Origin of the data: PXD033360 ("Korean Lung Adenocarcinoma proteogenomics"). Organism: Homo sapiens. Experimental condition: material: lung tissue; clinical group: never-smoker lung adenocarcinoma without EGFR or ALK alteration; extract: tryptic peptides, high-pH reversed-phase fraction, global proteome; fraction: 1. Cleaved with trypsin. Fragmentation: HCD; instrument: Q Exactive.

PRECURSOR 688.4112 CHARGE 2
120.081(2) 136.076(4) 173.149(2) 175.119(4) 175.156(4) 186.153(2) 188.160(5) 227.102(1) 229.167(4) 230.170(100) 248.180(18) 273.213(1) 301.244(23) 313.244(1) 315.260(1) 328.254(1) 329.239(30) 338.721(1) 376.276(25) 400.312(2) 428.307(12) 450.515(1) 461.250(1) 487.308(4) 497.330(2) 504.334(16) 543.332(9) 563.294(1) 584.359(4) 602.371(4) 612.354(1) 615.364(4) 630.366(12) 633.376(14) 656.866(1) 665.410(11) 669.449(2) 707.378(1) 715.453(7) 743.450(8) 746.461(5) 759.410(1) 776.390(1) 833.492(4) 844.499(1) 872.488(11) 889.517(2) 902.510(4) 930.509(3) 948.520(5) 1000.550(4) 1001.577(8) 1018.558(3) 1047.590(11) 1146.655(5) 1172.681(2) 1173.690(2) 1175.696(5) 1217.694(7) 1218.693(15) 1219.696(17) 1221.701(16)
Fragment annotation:
230.170  intact tag
329.239  b1
376.276  y1
301.244  a1
504.334  y2
633.376  y3
630.366  b4
428.307  b2
872.488  b6
1047.590  y7
543.332  b3
743.450  b5
715.453  a5
948.520  y6
746.461  y4
1000.550  b7
487.308  y2-NH3
833.492  y5
615.364  y3-H2O
602.371  a4
930.509  y6-H2O
400.312  a2
844.499  a6
612.354  b4-H2O
ID: (+229.16)-VVS(+27.99)SIEQK(+229.16) [90%]
Elemental formula: C55[13C]8H108N12[15N]2O19
Calculated mass: 1374.8124 Da
Error: -3.3 ppm
Backbone bonds with an ion: 7 of 7
Source protein: 14-3-3 protein zeta/delta (YWHAZ, P63104)
Organism: Homo sapiens
Residues the ladder does not order: none